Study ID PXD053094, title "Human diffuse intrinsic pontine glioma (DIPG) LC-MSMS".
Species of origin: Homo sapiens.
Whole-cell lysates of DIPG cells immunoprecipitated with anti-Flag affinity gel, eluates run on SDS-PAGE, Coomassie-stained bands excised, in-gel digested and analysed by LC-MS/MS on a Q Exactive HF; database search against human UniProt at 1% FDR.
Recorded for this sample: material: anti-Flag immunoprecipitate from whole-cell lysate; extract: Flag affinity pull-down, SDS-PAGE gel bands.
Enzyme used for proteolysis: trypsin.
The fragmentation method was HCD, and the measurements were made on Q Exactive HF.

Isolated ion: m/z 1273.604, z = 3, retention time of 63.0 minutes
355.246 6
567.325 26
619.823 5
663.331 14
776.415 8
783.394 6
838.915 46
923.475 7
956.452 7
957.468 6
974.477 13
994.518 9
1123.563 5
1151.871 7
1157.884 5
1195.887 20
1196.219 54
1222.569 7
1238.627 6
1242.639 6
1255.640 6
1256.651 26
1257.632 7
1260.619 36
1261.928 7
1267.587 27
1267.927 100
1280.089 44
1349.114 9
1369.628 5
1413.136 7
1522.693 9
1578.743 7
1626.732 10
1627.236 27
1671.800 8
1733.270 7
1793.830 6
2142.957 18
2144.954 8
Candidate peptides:
1. VVRPDSELGERPPEDNQSFQYDHEAFLGKEDSK | very likely, 90%
Modified residues: none; Formula: C165H248N46O59; Calculated monoisotopic mass: 3817.7820 Da; Protein match: Reticulocalbin-1 (RCN1, Q15293); Location: 38-70; Order taken from the database: V1-R3, P4-D5, S6-E7, L8-R11, P12-D15, N16-Y21, G28-K33
Explained peaks: precursor-NH3(3+) at 1267.927 | b15(2+) at 838.915 | b22(2+) at 1280.089 | y11 at 1260.619 | precursor-H2O(3+) at 1267.587 | y28(2+)+i at 1627.236 | b5 at 567.325 | y18 at 2142.957 | y6 at 663.331 | y28(2+) at 1626.732 | y9 at 994.518 | y7 at 776.415 | b24(2+) at 1413.136 | b27(2+) at 1578.743 | b21(2+) at 1222.569 | y8 at 923.475 | b3 at 355.246 | b7 at 783.394 | y10 at 1123.563 | b11(2+) at 619.823